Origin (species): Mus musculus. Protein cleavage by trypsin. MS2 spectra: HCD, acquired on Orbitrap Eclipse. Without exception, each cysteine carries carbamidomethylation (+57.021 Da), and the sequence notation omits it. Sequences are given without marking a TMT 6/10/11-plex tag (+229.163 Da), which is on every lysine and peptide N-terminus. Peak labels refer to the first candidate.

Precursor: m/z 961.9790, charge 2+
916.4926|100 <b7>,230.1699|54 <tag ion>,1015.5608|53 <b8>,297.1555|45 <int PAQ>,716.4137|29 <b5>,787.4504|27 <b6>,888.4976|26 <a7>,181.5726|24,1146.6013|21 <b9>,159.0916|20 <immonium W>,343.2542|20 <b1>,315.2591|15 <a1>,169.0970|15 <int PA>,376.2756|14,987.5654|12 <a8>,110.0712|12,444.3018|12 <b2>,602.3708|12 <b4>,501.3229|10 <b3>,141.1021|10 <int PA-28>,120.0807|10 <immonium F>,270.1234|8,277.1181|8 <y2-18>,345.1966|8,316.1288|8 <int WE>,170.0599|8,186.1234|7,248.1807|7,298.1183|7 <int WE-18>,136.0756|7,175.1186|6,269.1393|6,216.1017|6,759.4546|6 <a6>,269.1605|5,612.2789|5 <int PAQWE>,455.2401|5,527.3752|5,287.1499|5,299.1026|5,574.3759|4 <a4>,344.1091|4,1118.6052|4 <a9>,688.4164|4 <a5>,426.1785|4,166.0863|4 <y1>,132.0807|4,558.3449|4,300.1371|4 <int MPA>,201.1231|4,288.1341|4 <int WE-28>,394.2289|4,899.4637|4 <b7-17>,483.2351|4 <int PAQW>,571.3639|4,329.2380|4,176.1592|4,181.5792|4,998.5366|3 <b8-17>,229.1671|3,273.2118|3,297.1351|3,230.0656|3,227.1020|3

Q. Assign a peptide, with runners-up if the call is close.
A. ITGTNAEVMPAQWEF (confidence 0.99)

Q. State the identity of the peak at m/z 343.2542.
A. The ion b1 gives the peak at m/z 343.2542; it corresponds to the first residue (I), charge 1+.

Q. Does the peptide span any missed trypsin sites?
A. It has none.

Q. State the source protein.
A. Glutamine synthetase (Glul, P15105), residues 190 to 204 (shared; other genes: 1).

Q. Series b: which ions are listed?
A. b1, b2, b3, b4, b5, b6, b7, b8 and b9.